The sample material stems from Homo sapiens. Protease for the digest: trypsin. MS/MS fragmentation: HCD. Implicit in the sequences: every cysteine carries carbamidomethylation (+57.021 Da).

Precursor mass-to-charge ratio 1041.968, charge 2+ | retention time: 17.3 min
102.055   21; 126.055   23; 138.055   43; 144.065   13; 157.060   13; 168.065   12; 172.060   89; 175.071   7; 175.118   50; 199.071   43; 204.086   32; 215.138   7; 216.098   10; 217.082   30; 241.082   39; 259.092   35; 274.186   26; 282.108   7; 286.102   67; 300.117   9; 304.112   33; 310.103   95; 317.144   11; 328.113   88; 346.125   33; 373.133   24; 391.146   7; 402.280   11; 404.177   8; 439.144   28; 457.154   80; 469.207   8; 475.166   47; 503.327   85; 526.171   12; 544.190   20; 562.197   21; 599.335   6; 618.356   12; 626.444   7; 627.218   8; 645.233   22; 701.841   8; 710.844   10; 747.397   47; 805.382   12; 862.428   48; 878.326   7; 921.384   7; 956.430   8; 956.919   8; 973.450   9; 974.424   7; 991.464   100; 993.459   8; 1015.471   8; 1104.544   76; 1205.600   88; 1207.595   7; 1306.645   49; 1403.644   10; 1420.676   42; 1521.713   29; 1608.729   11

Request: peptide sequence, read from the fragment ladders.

The uncharged mass of the precursor at m/z 1041.968 (2+) is 2081.921 Da.

The y series goes from the C-terminus, and its starting value is water plus a proton (19.018):
y1 175.118: +156.100 = R
y2 274.186: +99.068 = V
y3 402.280: +128.094 = K
y4 503.327: +101.047 = T
y5 618.356: +115.029 = D
y6 747.397: +129.041 = E
y7 862.428: +115.031 = D
y8 991.464: +129.036 = E
y9 1104.544: +113.080 = L/I
y10 1205.600: +101.056 = T
y11 1306.645: +101.045 = T
y12 1420.676: +114.031 = N
y13 1521.713: +101.037 = T
Last y ion to whole peptide (MH+): 561.22 = an unresolved gap

b ladder (N-terminus first), start = proton (1.007):
b? 172.060: +171.053 = a gap (could be G + N, in either order)
b? 259.092: +87.032 = S
b? 346.125: +87.033 = S
b? 475.166: +129.041 = E
b? 562.197: +87.031 = S
b? 878.326: +316.129 = a gap (could be C(+57.02) + R, in either order)

These singly charged ions give only part of the sequence: [gap 171.053]SSESTNTTLEDEDTKVR. L stands for leucine or isoleucine, which have the same mass.

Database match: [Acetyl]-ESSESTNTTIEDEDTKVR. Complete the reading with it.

171.053: [Acetyl]-E, 171.053 by calculation
The peptide's calculated mass is 2081.924 Da.

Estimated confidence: 99%
What each peak is: imm(E) at 102.055 | a1 at 144.065 | int. SS-H2O at 157.060 | b1 at 172.060 | int. SS at 175.071 | y1 at 175.118 | int. SE-H2O at 199.071 | int. TI at 215.138 | int. TN at 216.098 | int. SE at 217.082 | b2-H2O at 241.082 | b2 at 259.092 | y2 at 274.186 | int. SSE-H2O at 286.102 | int. SSE at 304.112 | int. TNT at 317.144 | b3-H2O at 328.113 | b3 at 346.125 | int. SSES at 391.146 | y3 at 402.280 | int. STNT at 404.177 | b4-H2O at 457.154 | b4 at 475.166 | y4 at 503.327 | b5-H2O at 544.190 | b5 at 562.197 | y5 at 618.356 | b6-H2O at 645.233 | y12-H2O(2+) at 701.841 | y12(2+) at 710.844 | y6 at 747.397 | y7 at 862.428 | b8 at 878.326 | y17(2+) at 956.430 | y8-H2O at 973.450 | y8-NH3 at 974.424 | y8 at 991.464 | y9 at 1104.544 | y10 at 1205.600 | y11 at 1306.645 | y12-NH3 at 1403.644 | y12 at 1420.676 | y13 at 1521.713